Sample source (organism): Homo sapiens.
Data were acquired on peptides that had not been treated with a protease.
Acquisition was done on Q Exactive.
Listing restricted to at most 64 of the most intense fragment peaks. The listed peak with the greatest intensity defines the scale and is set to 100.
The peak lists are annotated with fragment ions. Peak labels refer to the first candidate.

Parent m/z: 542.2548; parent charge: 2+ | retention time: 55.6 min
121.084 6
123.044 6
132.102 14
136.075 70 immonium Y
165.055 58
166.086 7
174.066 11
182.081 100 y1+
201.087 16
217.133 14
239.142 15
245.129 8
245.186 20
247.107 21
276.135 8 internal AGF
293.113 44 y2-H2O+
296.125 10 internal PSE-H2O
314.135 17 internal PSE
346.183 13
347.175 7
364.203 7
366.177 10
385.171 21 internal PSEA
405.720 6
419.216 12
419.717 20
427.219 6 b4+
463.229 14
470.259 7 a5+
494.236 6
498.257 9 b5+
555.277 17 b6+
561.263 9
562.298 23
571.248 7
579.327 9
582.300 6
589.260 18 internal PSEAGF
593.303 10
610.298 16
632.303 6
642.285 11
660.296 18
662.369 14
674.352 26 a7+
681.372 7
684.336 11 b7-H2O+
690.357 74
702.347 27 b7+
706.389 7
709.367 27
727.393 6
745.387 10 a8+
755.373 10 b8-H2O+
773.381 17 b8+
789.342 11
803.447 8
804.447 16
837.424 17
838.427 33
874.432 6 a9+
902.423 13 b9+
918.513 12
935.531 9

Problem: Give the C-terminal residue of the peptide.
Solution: Y, that is, tyrosine.

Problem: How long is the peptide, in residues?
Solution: The peptide is 10 residues long.

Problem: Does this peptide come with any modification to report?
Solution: No, none.

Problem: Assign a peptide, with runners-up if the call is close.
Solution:
1. LPSEAGFAEY	0.98

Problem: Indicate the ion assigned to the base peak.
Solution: At m/z 182.081: y1+, corresponding to the last residue (Y), charge 1+.

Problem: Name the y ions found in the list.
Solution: y1.